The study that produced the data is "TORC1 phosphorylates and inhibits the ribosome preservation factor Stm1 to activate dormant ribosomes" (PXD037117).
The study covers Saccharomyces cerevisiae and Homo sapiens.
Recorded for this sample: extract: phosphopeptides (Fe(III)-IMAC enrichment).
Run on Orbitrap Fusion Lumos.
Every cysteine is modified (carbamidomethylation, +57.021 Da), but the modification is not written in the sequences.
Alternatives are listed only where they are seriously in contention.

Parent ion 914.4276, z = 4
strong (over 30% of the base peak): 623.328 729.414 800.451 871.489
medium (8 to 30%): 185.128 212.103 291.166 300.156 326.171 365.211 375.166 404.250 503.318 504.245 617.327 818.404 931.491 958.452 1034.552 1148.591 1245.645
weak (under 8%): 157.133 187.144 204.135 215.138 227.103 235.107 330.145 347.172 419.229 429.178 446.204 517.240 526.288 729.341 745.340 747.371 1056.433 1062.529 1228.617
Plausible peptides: {"IADFGLSNIMTDGNFLKTSCGS[+79.9663]PNYAAPEVISGK": "about even", "IADFGLSNIMTDGNFLKTS[+79.9663]CGSPNYAAPEVISGK": "less likely", "IADFGLSNIMTDGNFLKT[+79.9663]SCGSPNYAAPEVISGK": "less likely", "IADFGLSNIMT[+79.9663]DGNFLKTSCGSPNYAAPEVISGK": "less likely"}
Observed mass: 3653.681 Da
Peak identities (best match): 157.133 (a2), 185.128 (b2), 204.135 (y2), 212.103 (internal-PN), 227.103 (internal-PE), 235.107 (internal-YA), 291.166 (y3), 300.156 (b3), 326.171 (internal-PEV), 365.211 (y7++), 375.166 (internal-PNY), 404.250 (y4), 446.204 (internal-SNIM), 503.318 (y5), 504.245 (b5), 517.240 (internal-PNYAA), 526.288 (internal-PEVIS), 617.327 (b6), 623.328 (y12++), 729.414 (y7), 800.451 (y8), 818.404 (b8), 871.489 (y9), 931.491 (b9), 1034.552 (y10), 1062.529 (b10), 1148.591 (y11), 1228.617 (y12-NH3), 1245.645 (y12)